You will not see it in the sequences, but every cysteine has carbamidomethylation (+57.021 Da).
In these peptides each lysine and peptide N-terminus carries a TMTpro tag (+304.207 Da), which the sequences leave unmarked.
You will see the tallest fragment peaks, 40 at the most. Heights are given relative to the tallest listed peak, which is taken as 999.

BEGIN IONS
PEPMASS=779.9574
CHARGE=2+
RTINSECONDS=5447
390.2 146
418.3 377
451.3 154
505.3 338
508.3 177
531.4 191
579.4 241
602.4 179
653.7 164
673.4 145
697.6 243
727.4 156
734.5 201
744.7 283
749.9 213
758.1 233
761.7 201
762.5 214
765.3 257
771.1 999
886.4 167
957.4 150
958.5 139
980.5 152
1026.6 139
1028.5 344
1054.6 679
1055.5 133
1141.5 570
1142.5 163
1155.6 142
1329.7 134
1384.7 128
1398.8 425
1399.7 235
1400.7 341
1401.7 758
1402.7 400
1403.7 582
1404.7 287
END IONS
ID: VENFSVAGK
P(correct): 99%
Other contenders: none
Mass error: -0.6 ppm
From protein: Stonin-1 (STON1, Q9Y6Q2)
Taxon: Homo sapiens
Order taken from the database: N3-F4, S5-V6
Labelled peaks:
451.3,y1
508.3,y2
579.4,y3
765.3,y5
1026.6,y7
1155.6,y8
980.5,b6
505.3,a2
771.1,p-H2O 2+

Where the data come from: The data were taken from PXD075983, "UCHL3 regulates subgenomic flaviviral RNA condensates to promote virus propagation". In terms of species, the sample is from Homo sapiens. Conditions of this sample: strain: HEK293; material: streptavidin pulldown of cell lysate; extract: biotinylated proteins (BASU proximity labelling, streptavidin enrichment); mixed conditions: ZIKV sfRNA-BoxB or control RNA motif, Zika virus or mock infection. Digestion enzyme: trypsin. Which instrument and fragmentation? Q Exactive HF and CID. Fragment m/z values are accurate only to about 0.5.